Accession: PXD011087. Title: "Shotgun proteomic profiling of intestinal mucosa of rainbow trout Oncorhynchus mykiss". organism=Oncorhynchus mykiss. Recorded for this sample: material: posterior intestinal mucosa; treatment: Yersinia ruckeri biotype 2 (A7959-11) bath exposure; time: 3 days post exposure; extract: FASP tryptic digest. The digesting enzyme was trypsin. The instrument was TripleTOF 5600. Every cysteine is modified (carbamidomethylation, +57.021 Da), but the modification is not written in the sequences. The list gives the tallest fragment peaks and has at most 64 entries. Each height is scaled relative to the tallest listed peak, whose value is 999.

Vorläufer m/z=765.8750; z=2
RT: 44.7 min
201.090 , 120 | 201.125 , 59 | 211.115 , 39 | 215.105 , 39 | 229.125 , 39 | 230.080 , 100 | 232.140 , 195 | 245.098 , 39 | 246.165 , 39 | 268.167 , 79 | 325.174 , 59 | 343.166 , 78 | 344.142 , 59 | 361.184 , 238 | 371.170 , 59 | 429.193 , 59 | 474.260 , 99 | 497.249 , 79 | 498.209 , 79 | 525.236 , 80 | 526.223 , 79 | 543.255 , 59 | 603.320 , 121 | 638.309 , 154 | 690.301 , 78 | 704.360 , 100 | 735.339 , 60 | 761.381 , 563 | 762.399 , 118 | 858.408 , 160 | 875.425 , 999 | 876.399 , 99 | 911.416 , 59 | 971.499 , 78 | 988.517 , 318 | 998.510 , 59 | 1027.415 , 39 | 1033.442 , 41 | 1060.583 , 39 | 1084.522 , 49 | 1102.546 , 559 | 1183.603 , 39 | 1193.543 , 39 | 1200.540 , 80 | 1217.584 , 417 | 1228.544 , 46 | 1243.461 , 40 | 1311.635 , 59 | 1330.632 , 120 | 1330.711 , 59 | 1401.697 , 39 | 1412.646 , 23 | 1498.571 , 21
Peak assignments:
232.140 → y2 +GR
361.184 → y3 +E
474.260 → y4 +I
603.320 → y5 +E
704.360 → y6 +T
761.381 → y7 +G
875.425 → y8 +N
988.517 → y9 +L
1102.546 → y10 +N
1217.584 → y11 +D
1401.697 → y13 +AL
201.090 → b2 +EA
429.193 → b4 +LD
343.166 → y3-H2O
858.408 → y8-NH3
971.499 → y9-NH3
1084.522 → y10-H2O
543.255 → y10-NH3(2+)
1200.540 → y11-NH3
525.236 → b5-H2O
526.223 → b5-NH3
638.309 → b6-H2O
911.416 → b9-NH3
230.080 → int(DN)
Candidates:
1. EALDNLNGTEIEGR (prob. 99%)
Modified residues: none
Chemical formula: C62H103N19O26
Mass error: +2.1 ppm
Measured neutral mass: 1529.735 Da